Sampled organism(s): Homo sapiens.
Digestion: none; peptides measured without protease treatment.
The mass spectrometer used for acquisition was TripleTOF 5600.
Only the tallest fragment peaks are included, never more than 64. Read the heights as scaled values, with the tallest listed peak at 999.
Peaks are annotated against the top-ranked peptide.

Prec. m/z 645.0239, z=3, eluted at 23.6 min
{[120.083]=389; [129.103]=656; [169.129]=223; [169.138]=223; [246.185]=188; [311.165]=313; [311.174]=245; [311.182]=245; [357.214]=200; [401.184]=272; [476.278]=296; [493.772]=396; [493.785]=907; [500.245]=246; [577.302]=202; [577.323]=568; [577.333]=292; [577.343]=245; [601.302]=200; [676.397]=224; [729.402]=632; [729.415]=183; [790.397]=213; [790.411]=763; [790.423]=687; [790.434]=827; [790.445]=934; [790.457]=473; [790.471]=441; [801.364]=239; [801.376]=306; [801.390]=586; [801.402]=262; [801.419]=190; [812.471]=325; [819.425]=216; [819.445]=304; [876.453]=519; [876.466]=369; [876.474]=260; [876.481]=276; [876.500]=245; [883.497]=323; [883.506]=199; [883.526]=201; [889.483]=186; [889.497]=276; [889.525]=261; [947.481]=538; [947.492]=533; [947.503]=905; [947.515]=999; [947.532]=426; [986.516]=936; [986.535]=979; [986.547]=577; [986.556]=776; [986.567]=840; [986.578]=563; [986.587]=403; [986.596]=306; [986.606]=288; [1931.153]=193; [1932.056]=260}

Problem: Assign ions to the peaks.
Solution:
- y2, 246.185
- y4, 476.278
- y5, 577.323
- y6, 676.397
- y7, 790.434
- y8, 889.497
- y9, 986.556
- y9^2, 493.785
- b7, 729.402
- b8, 876.466
- b9, 947.503
- y1-H2O, 129.103
- y3-H2O, 357.214
- b8-CH4SO, 812.471
- b9-CH4SO, 883.506
- PVN internal, 311.174
- PGM[Oxidation]VVT internal, 601.302
- imm F, 120.083

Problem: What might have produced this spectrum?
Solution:
* KPGM[Oxidation]VVTFAPVNVTTEVK (probable, 95%)